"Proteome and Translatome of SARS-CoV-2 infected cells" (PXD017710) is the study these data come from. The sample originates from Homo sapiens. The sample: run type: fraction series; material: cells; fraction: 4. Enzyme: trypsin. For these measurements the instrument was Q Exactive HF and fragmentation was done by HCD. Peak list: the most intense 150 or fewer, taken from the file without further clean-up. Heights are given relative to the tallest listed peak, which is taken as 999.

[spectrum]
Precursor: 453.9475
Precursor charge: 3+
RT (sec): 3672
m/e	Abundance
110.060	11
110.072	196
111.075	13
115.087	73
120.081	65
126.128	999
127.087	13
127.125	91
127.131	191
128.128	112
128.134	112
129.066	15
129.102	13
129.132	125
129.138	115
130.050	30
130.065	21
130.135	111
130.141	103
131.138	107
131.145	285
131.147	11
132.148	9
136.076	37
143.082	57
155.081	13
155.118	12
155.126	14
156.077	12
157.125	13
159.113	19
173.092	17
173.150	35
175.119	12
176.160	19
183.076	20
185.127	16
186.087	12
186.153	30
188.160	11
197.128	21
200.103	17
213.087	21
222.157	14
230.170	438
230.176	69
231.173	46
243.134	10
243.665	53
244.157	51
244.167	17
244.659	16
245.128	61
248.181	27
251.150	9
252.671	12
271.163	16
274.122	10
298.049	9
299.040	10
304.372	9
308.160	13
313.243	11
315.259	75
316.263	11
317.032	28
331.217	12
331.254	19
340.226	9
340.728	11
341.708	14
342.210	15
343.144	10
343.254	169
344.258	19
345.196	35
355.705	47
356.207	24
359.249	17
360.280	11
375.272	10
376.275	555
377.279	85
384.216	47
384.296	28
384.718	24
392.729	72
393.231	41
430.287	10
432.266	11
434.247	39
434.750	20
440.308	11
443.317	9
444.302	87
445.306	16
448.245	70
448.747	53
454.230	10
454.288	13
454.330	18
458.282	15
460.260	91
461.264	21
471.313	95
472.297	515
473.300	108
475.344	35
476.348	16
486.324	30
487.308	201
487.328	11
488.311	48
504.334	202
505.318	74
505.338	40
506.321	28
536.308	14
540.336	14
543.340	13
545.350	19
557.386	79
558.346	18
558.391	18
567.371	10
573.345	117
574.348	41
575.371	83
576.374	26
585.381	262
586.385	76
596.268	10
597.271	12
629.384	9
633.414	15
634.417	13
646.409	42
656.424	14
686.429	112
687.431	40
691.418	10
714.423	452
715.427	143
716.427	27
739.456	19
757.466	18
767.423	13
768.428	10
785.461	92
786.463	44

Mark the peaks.
115.09 int(AA-CO)
126.13 reporter
127.13 reporter
127.13 reporter
128.13 reporter
128.13 reporter
129.13 reporter
129.14 reporter
130.14 reporter
130.14 reporter
131.14 reporter
131.15 reporter
131.15 reporter
132.15 reporter M+1
143.08 int(AA)
200.10 int(AQ)
230.17 whole tag
231.17 whole tag M+1
243.13 int(EL)
244.16 y2-NH3(2+)
244.66 y2-NH3(2+) M+1
252.67 y2(2+)
315.26 a1
316.26 a1 M+1
343.25 b1
344.26 b1 M+1
359.25 y1-NH3
376.28 y1
377.28 y1 M+1
444.30 a2
445.31 a2 M+1
472.30 b2
473.30 b2 M+1
486.32 y2-H2O
487.31 y2-NH3
487.33 y2-H2O M+1
488.31 y2-NH3 M+1
504.33 y2
505.34 y2 M+1
557.39 a3
558.35 y3-NH3
558.39 a3 M+1
567.37 b3-H2O
575.37 y3
576.37 y3 M+1
585.38 b3
586.39 b3 M+1
629.38 y4-NH3
646.41 y4
686.43 a4
687.43 a4 M+1
714.42 b4
715.43 b4 M+1
716.43 b4 M+2
757.47 a5
785.46 b5
786.46 b5 M+1

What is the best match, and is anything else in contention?
[TMT6plex]-LELEAAQK[TMT6plex]
Confidence: 99%